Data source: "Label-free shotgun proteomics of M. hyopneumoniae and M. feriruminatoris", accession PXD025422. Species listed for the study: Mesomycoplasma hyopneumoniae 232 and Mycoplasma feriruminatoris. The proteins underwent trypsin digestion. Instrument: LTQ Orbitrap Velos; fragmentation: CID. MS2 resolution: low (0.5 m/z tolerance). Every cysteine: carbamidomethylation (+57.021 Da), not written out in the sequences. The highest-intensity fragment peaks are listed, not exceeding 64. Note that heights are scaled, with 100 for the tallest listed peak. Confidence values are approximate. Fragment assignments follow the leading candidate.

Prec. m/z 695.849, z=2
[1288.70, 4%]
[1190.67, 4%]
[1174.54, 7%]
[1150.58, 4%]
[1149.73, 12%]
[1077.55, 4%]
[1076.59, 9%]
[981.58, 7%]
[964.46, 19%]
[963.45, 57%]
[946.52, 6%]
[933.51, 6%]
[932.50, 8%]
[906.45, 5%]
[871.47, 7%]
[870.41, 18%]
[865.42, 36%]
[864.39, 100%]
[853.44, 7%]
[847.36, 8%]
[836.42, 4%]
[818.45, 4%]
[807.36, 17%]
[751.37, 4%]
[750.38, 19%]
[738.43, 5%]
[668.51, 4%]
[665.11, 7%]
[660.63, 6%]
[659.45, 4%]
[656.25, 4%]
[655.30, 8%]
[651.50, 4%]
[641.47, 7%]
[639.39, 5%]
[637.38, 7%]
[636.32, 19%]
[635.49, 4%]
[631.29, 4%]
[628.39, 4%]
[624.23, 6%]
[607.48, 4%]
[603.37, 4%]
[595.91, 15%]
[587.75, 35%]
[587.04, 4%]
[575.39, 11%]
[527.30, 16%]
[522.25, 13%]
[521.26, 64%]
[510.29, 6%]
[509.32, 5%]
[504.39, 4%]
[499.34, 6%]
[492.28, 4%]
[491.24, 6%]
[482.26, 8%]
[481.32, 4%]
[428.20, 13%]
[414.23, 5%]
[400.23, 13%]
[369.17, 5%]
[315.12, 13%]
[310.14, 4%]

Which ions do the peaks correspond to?
864.39 y7
521.26 y4
963.45 y8
865.42 y7 M+1
636.32 y5
750.38 y6
964.46 y8 M+1
870.41 b8
527.30 b5
595.91 y10++
428.20 b4
522.25 y4 M+1
315.12 b3
400.23 a4
1076.59 y9
847.36 y7-NH3
482.26 y8++
853.44 b8-NH3
641.47 b6
637.38 y5 M+1
871.47 b8 M+1
510.29 b5-NH3
624.23 b6-NH3
946.52 y8-NH3
499.34 a5
639.39 y11++
509.32 b5-H2O
738.43 b7-NH3
751.37 y6 M+1
310.14 y2
1190.67 y10
1077.55 y9 M+1

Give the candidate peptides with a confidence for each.
  LSNLVNNDPNYK | secure

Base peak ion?
At m/z 864.39: y7, corresponding to the last 7 residues (NNDPNYK), charge 1+.

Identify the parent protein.
Uncharacterized protein (mhp493, Q600G2, Mesomycoplasma hyopneumoniae), residues 1305 to 1316.

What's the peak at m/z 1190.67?
At m/z 1190.67 the ion is y10, which denotes the last 10 residues (NLVNNDPNYK), charge 1+.